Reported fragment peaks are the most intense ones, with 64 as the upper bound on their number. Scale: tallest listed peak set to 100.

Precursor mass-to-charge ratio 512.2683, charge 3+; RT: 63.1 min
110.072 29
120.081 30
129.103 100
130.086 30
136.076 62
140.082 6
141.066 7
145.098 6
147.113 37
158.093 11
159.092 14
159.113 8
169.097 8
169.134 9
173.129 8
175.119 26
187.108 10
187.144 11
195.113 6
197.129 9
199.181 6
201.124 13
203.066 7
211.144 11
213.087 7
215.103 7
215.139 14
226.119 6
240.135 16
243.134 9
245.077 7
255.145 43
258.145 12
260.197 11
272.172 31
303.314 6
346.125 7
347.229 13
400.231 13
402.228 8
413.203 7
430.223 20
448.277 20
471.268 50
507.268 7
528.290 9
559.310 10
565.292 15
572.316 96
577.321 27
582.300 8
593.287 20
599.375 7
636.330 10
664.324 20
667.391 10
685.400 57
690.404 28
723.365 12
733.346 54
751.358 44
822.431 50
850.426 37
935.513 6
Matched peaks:
- 147.113: y(1) +K
- 260.197: y(2) +L
- 347.229: y(3) +S
- 448.277: y(4) +T
- 577.321: y(5) +E
- 690.404: y(6) +L
- 258.145: b(2) +Q[Deamidated]K
- 129.103: y(1)-18
- 130.086: y(1)-17
- 559.310: y(5)-18
- 240.135: b(2)-18
Assignment: Q[Deamidated]KTEDELLETSLK
Probability: 0.85
Modifications: deamidation on Q1; Chemical formula: C65H111N15O27; Calculated monoisotopic mass: 1533.7774 Da; Share of listed intensity explained: 24%; Backbone bonds with an ion: 7 of 12; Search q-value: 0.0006; Protein: Carboxylesterase 1D (Ces1d, Q8VCT4); Species: Mus musculus; Measured neutral mass: 1533.783 Da; Residues the ladder does not order: Q1-K2, T3-L7

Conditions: The specimen is from Mus musculus. Sample details: strain: C57BL/6J; material: isolated lung alveolar type 2 cells; genotype: Sftpc I73T knock-in with Emc3 deletion in AT2 cells (I73T/CreERT;Emc3 flox/flox). Digest: trypsin. Measured on Q Exactive HF (HCD).